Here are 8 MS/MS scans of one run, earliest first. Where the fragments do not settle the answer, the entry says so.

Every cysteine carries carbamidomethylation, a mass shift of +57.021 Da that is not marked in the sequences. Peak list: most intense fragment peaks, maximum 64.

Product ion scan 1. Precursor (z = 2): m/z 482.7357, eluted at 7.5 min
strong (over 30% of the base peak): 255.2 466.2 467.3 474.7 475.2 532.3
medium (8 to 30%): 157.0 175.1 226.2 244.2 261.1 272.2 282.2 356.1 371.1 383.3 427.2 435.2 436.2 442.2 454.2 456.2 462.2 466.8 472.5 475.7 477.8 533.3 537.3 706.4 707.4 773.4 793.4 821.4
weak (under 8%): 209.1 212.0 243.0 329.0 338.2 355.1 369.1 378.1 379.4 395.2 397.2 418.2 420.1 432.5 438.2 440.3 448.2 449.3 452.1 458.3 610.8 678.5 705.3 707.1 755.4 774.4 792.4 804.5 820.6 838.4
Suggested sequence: no confident match

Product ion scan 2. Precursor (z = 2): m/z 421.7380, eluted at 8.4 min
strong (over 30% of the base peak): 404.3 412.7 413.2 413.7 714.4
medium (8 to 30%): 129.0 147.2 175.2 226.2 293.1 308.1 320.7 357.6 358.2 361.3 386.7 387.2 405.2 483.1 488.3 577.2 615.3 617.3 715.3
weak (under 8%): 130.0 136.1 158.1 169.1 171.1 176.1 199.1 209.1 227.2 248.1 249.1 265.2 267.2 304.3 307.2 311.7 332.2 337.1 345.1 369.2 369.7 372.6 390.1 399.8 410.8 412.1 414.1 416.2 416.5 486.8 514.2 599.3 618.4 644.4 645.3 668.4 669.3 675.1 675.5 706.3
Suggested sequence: KPELAER (confidence 80%); or anything else (confidence 20%)
Fragment annotation: {"175.2": "y1", "304.3": "y2", "488.3": "y4", "617.3": "y5", "714.4": "y6", "357.6": "y6^2", "226.2": "b2", "668.4": "b6", "158.1": "y1-17", "599.3": "y5-18", "209.1": "b2-17", "413.2": "p-18^2", "618.4": "y5 iso1"}

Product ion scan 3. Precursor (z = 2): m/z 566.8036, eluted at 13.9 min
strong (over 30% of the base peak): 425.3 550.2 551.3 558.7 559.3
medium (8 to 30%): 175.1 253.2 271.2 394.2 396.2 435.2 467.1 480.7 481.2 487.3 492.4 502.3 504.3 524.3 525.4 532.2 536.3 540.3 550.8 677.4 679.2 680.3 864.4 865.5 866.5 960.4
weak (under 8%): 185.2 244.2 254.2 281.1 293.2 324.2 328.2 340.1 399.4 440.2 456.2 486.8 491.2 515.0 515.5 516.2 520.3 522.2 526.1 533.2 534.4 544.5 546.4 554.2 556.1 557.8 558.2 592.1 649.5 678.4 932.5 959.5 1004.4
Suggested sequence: none found

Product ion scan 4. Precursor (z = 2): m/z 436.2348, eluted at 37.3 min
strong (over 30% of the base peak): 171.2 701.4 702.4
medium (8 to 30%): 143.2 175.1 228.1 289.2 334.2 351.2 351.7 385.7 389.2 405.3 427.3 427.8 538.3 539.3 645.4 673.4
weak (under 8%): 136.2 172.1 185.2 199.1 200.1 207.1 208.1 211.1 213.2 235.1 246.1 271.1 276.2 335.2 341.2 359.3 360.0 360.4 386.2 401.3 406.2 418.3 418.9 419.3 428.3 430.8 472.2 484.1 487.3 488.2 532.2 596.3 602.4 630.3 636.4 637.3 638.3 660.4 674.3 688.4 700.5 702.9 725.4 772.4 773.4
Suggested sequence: VAYVYTR (confidence 55%); or anything else (confidence 45%)
Fragment annotation: {"175.1": "y1", "276.2": "y2", "538.3": "y4", "701.4": "y5", "351.2": "y5^2", "772.4": "y6", "171.2": "b2", "334.2": "b3", "596.3": "b5", "143.2": "a2", "405.3": "a4", "427.3": "p-18^2", "136.2": "immonium Y", "539.3": "y4 iso1", "702.4": "y5 iso1", "773.4": "y6 iso1"}

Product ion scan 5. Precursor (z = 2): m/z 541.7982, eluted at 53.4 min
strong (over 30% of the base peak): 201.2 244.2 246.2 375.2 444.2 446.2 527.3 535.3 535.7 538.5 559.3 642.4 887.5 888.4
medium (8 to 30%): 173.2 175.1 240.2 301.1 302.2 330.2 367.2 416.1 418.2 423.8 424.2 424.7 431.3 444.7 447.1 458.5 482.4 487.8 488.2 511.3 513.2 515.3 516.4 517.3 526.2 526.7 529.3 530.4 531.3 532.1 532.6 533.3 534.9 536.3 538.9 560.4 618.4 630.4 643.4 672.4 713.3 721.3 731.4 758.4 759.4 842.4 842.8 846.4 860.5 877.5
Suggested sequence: none found

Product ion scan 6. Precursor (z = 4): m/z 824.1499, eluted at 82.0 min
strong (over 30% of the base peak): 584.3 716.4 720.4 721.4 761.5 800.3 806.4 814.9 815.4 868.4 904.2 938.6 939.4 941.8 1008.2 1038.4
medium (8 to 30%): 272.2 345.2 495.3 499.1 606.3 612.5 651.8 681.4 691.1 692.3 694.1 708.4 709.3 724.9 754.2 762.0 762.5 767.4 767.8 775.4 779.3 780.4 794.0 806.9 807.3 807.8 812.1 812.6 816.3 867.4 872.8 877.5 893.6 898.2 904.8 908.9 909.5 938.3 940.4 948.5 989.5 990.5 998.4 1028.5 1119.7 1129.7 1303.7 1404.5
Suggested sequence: AAEAGALPKPPTAGMDALSLEERPAGADGAEDSK (confidence 90%)
Cleavages seen: 11 of 33
Source protein: N-acetyltransferase domain-containing protein (AB1Y20_011064, A0AB34INI8)
Residues whose order the peaks leave open: A1-E3, A4-A6, K9-D16, L18-L20, E22-A27, G29-A30, E31-K34
Fragment annotation: {"606.3": "y6", "721.4": "y7", "651.8": "y13^2", "716.4": "y14^2", "872.8": "y17^2", "908.9": "y18^2", "904.2": "y27^3", "941.8": "y28^3", "1008.2": "y31^3", "272.2": "b3", "584.3": "b7", "681.4": "b8", "775.4": "b17^2", "939.4": "b30^3"}

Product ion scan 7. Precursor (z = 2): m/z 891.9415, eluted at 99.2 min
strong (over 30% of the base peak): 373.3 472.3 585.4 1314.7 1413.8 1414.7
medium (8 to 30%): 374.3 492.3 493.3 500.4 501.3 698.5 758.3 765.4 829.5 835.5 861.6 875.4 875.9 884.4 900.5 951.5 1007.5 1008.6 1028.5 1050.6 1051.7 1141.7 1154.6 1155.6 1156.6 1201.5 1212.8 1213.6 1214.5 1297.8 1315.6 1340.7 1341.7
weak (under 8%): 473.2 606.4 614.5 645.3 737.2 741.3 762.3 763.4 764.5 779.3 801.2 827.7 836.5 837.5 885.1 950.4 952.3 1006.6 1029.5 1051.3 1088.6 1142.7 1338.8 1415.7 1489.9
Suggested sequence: no reliable match

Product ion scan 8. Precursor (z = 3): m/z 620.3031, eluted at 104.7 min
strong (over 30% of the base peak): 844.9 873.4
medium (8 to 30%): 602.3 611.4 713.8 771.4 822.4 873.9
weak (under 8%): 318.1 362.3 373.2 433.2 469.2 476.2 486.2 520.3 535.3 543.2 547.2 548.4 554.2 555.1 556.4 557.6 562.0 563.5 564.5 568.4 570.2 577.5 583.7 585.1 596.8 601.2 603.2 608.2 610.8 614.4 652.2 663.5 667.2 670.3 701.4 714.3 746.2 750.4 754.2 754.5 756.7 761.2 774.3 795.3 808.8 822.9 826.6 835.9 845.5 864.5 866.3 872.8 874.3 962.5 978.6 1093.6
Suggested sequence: unidentified

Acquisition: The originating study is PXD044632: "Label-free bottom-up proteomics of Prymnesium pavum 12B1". Species of origin: Prymnesium parvum. Conditions of this sample: strain: 12B1; material: lyophilized cell pellet; extract: tryptic peptides (urea/SDS lysate). The sample was digested using trypsin. Peptides were fragmented with CID and the spectra were recorded on Orbitrap Fusion. Fragments were measured at unit resolution, so match them within 0.5 m/z.